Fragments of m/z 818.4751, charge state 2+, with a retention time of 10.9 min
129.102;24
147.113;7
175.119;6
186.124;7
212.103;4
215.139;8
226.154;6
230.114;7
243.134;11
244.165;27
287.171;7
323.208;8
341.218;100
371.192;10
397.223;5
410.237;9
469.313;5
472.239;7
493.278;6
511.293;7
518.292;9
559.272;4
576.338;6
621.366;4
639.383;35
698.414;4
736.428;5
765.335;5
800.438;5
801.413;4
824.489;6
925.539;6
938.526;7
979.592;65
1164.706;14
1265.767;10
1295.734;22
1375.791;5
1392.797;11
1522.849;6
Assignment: IEQTGKPAIQTKPPK, probability 99%
Modified residues: none; Elemental formula: C73H126N20O22; Monoisotopic mass: 1634.9356 Da; Precursor error: +0.1 ppm; Matched intensity: 84%; Bond coverage: 10 of 14; From protein: Protein lethal(2)essential for life (724274, A0A7M7FYH1); Residues: 167-181; Order not shown by the fragments: G5-K6, P7-I9, Q10-T11
Annotation:
129.102;24 (y1-18)
147.113;7 (y1)
175.119;6 (unknown)
186.124;7 (internal GK)
212.103;4 (internal QT-18)
215.139;8 (a2)
226.154;6 (y2-18)
230.114;7 (internal QT)
243.134;11 (b2)
244.165;27 (y2)
287.171;7 (internal TGK)
323.208;8 (y3-18)
341.218;100 (y3)
371.192;10 (b3)
397.223;5 (unknown)
410.237;9 (internal PAIQ)
469.313;5 (y4)
472.239;7 (b4)
493.278;6 (unknown)
511.293;7 (unknown)
518.292;9 (unknown)
559.272;4 (unknown)
576.338;6 (unknown)
621.366;4 (unknown)
639.383;35 (internal PAIQTK)
698.414;4 (y6)
736.428;5 (unknown)
765.335;5 (unknown)
800.438;5 (unknown)
801.413;4 (unknown)
824.489;6 (unknown)
925.539;6 (unknown)
938.526;7 (b9)
979.592;65 (y9)
1164.706;14 (y11)
1265.767;10 (y12)
1295.734;22 (b12)
1375.791;5 (y13-18)
1392.797;11 (b13)
1522.849;6 (y14)

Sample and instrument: Sample species: Apis mellifera. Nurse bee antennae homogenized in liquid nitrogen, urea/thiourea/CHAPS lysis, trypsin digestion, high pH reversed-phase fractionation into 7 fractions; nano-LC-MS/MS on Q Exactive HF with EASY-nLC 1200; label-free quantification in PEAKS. Protease for the digest: trypsin.